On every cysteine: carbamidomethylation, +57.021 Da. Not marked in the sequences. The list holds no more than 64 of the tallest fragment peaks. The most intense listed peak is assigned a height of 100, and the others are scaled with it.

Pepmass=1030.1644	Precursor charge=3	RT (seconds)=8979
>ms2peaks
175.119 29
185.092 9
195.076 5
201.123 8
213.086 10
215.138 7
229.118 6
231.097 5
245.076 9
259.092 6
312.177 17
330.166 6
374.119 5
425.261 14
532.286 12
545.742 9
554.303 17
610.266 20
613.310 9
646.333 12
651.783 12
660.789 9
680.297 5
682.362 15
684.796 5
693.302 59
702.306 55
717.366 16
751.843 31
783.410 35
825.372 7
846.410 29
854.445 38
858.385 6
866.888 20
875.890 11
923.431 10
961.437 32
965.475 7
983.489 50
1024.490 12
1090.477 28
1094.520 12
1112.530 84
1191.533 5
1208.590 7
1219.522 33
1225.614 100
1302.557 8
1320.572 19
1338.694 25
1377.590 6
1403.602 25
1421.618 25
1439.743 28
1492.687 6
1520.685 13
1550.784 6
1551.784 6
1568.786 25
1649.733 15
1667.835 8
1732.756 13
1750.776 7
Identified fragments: 175.119 = y1, 312.177 = y2, 425.261 = y3, 554.303 = y4, 682.362 = y5, 783.410 = y6, 854.445 = y7, 983.489 = y8, 1112.530 = y9, 1225.614 = y10, 613.310 = y10++, 1338.694 = y11, 1439.743 = y12, 1568.786 = y13, 532.286 = b4, 646.333 = b5, 717.366 = b6, 846.410 = b7, 961.437 = b8, 1090.477 = b9, 545.742 = b9++, 1219.522 = b10, 610.266 = b10++, 1320.572 = b11, 660.789 = b11++, 1421.618 = b12, 1520.685 = b13, 1649.733 = b14, 825.372 = b14++, 1750.776 = b15, 875.890 = b15++, 965.475 = y8-H2O, 1094.520 = y9-H2O, 1208.590 = y10-NH3, 1550.784 = y13-H2O, 1302.557 = b11-H2O, 651.783 = b11-H2O++, 1403.602 = b12-H2O, 702.306 = b12-H2O++, 751.843 = b13-H2O++, 1732.756 = b15-H2O, 866.888 = b15-H2O++, 923.431 = b16-H2O++, 1191.533 = a10, 1492.687 = a13, 1024.490 = parent-NH3+++, 201.123 = internal-TV, 213.086 = internal-ET-H2O, 215.138 = internal-TI, 229.118 = internal-EV, 231.097 = internal-ET, 245.076 = internal-ED, 259.092 = internal-EE, 330.166 = internal-TVE, 374.119 = internal-EDE, 1551.784 = y13-H2O isotope
Sequence: RFEVNAEDEETTVETILEEATQEIHR 99%
Mods: none | Monoisotopic mass: 3087.4633 Da | Precursor mass error: +2.6 ppm | Cleavages seen: 22 of 25 | Measured neutral mass: 3087.471 Da

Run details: The sample derives from Arabidopsis thaliana. Peptides were produced with trypsin as the protease.